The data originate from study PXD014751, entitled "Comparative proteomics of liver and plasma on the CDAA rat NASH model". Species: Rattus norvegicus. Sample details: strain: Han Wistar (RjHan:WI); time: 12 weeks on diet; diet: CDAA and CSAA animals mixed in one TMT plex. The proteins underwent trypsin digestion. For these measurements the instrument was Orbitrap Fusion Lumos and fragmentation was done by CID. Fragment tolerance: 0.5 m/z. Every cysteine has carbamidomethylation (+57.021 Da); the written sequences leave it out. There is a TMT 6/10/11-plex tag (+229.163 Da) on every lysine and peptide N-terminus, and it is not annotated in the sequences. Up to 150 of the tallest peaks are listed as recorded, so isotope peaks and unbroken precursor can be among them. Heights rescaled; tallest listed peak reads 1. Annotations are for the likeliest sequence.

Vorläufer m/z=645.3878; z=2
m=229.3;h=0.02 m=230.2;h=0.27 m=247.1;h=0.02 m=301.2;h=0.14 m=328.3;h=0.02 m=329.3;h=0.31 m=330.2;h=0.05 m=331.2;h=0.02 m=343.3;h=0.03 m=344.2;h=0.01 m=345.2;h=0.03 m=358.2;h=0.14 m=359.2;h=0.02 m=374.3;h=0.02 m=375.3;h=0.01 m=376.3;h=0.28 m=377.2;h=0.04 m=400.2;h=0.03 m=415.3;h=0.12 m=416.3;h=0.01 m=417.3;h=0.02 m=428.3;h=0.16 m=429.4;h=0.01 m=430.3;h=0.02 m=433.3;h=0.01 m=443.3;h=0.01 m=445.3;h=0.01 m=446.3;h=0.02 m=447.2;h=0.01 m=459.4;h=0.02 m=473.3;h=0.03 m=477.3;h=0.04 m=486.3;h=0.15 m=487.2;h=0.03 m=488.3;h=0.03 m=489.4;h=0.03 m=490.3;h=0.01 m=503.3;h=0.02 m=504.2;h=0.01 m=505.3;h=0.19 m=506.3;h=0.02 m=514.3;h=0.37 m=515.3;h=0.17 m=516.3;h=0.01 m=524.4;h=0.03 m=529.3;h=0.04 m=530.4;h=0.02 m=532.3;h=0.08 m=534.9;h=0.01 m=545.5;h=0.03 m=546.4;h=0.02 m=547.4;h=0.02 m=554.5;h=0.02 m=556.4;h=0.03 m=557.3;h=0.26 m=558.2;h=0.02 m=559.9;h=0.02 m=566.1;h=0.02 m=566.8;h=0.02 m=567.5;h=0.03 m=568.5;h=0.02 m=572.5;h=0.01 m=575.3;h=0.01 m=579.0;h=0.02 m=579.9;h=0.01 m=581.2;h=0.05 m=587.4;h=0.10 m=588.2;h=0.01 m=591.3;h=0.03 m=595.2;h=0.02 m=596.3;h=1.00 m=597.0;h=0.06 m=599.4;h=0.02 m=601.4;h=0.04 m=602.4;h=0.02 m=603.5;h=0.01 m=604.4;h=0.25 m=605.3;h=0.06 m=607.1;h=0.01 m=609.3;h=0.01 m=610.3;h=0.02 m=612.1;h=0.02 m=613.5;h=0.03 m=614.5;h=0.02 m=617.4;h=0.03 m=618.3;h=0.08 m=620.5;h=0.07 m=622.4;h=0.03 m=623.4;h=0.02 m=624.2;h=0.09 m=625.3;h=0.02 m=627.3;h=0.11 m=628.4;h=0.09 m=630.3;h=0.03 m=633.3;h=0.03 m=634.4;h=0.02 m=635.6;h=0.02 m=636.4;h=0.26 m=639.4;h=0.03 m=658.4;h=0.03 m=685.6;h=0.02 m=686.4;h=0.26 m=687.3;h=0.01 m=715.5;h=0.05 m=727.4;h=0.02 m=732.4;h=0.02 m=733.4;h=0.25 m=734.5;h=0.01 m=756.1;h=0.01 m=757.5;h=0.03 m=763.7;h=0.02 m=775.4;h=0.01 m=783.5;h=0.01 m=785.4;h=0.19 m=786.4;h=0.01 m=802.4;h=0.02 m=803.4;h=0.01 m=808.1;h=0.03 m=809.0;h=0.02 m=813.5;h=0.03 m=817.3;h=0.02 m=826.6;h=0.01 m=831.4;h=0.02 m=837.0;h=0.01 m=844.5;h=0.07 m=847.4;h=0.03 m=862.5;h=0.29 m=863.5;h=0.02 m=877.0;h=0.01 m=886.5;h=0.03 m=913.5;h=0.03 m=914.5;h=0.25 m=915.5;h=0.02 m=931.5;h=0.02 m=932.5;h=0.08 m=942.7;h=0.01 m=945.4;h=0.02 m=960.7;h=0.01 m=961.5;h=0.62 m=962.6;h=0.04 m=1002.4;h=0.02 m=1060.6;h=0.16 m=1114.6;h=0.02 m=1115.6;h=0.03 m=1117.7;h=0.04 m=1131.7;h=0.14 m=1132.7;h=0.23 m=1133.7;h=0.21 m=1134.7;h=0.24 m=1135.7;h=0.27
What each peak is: y1+ +K = 376.3 | y2+ +E = 505.3 | y3+ +V = 604.4 | y4+ +E = 733.4 | y5+ +E = 862.5 | y6+ +V = 961.5 | b1+ +V = 329.3 | b2+ +V = 428.3 | b3+ +E = 557.3 | b4+ +E = 686.4 | b5+ +V = 785.4 | b6+ +E = 914.5 | y2-NH3+ = 488.3 | y3-NH3+ = 587.4 | y4-H2O+ = 715.5 | y5-H2O+ = 844.5 | a1+ = 301.2 | a2+ = 400.2 | a3+ = 529.3 | a4+ = 658.4 | a5+ = 757.5 | a6+ = 886.5 | y1-H2O+ or y4-H2O++ = 358.2 | p-H2O++ = 636.4 | y1+ isotope = 377.2 | b2+ isotope = 429.4 | y2+ isotope = 506.3 | b3+ isotope = 558.2 | y3-NH3+ isotope = 588.2 | y3+ isotope = 605.3 | b4+ isotope = 687.3 | y4+ isotope = 734.5 | b5+ isotope = 786.4 | y5+ isotope = 863.5 | b6+ isotope = 915.5 | y6+ isotope = 962.6
Proposed sequence: VVEEVEK (confidence 0.99)
Mods: only the fixed ones
Mass error: -2.6 ppm
Matched intensity: 44%
Observed mass: 1288.761 Da